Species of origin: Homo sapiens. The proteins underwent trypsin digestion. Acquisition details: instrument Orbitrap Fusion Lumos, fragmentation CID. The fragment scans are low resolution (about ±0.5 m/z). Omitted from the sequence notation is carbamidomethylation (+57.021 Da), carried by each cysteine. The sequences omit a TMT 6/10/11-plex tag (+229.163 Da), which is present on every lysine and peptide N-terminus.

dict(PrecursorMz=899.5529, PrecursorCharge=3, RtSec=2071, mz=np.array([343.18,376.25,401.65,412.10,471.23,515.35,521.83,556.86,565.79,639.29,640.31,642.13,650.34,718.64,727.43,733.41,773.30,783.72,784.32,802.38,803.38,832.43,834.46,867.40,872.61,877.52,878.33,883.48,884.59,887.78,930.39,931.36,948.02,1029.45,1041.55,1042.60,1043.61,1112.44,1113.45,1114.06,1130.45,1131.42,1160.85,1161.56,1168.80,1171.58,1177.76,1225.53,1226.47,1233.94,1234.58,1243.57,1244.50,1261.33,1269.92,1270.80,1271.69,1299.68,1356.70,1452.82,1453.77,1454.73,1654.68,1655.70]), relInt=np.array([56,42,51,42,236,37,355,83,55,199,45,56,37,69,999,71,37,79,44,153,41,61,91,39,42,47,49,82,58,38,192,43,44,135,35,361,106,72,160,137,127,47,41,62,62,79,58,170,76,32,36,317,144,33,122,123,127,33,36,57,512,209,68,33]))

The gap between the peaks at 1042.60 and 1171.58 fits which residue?
A difference of 128.98 is observed; it matches glutamate (E), residue mass 129.04.

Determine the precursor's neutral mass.
2695.637 Da, calculated as (m/z − 1.00728) × 3.

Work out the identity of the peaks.
| m/z | ion |
|---|---|
| 376.25 | y1 +K |
| 733.41 | y2 +K |
| 832.43 | y3 +V |
| 1042.60 | y5 +PI |
| 521.83 | y5++ |
| 1171.58 | y6 +E |
| 1299.68 | y7 +Q |
| 650.34 | y7++ |
| 1356.70 | y8 +G |
| 1453.77 | y9 +P |
| 727.43 | y9++ |
| 834.46 | y11++ +TL |
| 556.86 | y11+++ |
| 948.02 | y13++ +QV |
| 1114.06 | y16++ +PAY |
| 1177.76 | y17++ +Q |
| 343.18 | b1 +L |
| 471.23 | b2 +Q |
| 639.29 | b4 +PA |
| 802.38 | b5 +Y |
| 930.39 | b6 +Q |
| 1130.45 | b8 +VT |
| 1243.57 | b9 +L |
| 1654.68 | b13 |
| 784.32 | b5-H2O |
| 1112.44 | b8-H2O |
| 1225.53 | b9-H2O |
| 867.40 | b14-H2O++ |
| 1029.45 | b7 or y14++ |
| 640.31 | b4 isotope |
| 803.38 | b5 isotope |
| 931.36 | b6 isotope |
| 1043.61 | y5 isotope |
| 1131.42 | b8 isotope |
| 1226.47 | b9-H2O isotope |
| 1244.50 | b9 isotope |
| 1454.73 | y9 isotope |
| 1655.70 | b13 isotope |

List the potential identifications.
LQPAYQVTLPGQEPIVKK
ID confidence: near certain

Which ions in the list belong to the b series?
b1, b2, b4, b5, b6, b8, b9 and b13.